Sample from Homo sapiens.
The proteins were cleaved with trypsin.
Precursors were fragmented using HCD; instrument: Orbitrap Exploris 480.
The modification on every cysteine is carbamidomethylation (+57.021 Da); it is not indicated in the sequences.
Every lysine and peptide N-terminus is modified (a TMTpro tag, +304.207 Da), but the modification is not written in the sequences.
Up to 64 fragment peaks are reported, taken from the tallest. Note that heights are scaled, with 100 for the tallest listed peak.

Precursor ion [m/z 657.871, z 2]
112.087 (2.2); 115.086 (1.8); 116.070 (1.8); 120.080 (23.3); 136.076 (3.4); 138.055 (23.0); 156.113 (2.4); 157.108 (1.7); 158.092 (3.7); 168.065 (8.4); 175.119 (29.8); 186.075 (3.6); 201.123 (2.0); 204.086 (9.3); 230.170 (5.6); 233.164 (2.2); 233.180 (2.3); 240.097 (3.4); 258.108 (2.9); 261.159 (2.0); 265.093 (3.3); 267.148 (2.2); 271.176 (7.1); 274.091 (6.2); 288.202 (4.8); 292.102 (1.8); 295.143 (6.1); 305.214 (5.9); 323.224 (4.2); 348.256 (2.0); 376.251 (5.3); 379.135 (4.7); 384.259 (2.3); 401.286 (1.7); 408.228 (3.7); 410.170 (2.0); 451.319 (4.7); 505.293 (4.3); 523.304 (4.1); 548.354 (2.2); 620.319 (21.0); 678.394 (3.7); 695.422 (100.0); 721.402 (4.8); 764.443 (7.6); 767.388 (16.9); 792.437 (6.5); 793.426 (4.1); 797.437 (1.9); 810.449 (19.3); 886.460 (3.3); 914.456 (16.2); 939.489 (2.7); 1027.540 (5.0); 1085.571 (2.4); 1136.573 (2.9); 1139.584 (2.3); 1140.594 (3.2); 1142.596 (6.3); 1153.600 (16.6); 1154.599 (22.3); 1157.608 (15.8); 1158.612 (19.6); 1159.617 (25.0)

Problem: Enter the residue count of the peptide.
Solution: Length: 8 residues.

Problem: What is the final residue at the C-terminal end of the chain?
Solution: Arginine (R)

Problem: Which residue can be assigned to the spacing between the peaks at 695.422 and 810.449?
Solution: Gap: 115.027 | Match: asparagine (N) with deamidation | Residue mass: 115.027

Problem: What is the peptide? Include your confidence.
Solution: AEN(deam)FFILR
Estimated probability: 0.99

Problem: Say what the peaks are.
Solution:
mz,ion
175.119,y1 +R
288.202,y2 +L
401.286,y3 +I
548.354,y4 +F
695.422,y5 +F
810.449,y6 +N(deam)
939.489,y7 +E
376.251,b1 +A
505.293,b2 +E
620.319,b3 +N(deam)
767.388,b4 +F
914.456,b5 +F
1027.540,b6 +I
157.108,y1-H2O
158.092,y1-NH3
271.176,y2-NH3
384.259,y3-NH3
678.394,y5-NH3
793.426,y6-NH3
348.256,a1
886.460,a5
233.164,FI-CO internal
261.159,FI internal
267.148,FF-CO internal
295.143,FF internal
408.228,FFI internal
410.170,N(deam)FF internal
112.087,imm. R-NH3
120.080,imm. F
305.214,intact tag

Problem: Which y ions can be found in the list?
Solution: y1, y2, y3, y4, y5, y6 and y7.

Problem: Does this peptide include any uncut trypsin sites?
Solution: No.